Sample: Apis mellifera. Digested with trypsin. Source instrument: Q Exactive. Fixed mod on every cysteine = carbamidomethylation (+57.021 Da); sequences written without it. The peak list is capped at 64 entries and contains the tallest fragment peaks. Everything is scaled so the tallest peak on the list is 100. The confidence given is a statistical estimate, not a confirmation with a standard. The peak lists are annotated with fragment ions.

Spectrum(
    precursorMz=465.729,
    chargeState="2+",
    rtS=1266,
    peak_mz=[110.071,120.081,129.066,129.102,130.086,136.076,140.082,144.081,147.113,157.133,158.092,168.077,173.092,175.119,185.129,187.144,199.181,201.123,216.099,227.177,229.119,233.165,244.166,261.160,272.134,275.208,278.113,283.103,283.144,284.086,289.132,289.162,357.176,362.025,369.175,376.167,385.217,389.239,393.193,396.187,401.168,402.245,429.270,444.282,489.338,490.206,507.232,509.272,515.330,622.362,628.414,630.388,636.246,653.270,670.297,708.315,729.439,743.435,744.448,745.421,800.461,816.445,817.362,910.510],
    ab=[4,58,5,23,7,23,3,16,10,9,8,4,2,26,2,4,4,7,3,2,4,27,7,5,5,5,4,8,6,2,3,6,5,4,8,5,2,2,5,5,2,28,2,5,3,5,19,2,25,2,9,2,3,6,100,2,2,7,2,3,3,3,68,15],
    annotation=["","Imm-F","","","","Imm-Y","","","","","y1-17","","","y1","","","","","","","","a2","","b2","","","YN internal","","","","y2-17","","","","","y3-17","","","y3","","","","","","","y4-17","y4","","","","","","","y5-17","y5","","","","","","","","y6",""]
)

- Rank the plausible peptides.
  IFYNSMR
Probability correct: 99%
Alternatives: -
Probable co-eluting peptide: QGDLLLNR, 2+, precursor 464.76. Ions: y2 289.16, y3 402.25, y4 515.33, y5 628.41, y6 743.44, y7 800.46